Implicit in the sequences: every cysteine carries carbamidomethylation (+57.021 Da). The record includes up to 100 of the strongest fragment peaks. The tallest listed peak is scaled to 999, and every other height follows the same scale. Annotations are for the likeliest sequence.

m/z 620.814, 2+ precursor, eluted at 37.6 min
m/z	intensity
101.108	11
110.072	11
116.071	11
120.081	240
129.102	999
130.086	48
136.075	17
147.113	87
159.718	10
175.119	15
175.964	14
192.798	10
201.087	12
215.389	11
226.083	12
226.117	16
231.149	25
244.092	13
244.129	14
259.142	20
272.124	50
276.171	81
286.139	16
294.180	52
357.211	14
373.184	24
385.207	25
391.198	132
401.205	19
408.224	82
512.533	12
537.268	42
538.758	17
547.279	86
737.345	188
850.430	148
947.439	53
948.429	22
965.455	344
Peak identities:
- y1 +R, 175.119
- y2 +T, 276.171
- y3 +D, 391.198
- b6, 850.430
- b7 +D, 965.455
- y2-17, 259.142
- y3-18, 373.184
- b7-18, 947.439
- b7-17, 948.429
- a1, 101.108
- F immonium, 120.081
Sequences that fit: {"KWKMEFDTR": "75%"}
Observed mass: 1239.613 Da

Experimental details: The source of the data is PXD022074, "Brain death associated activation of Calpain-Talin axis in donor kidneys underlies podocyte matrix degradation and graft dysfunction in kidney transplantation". The sample material stems from Homo sapiens. Experimental condition: run type: fraction series; material: kidney cortex biopsy, pooled; fraction: gel slice 11. Protease: trypsin. Tandem mass spectra were obtained on Q Exactive HF.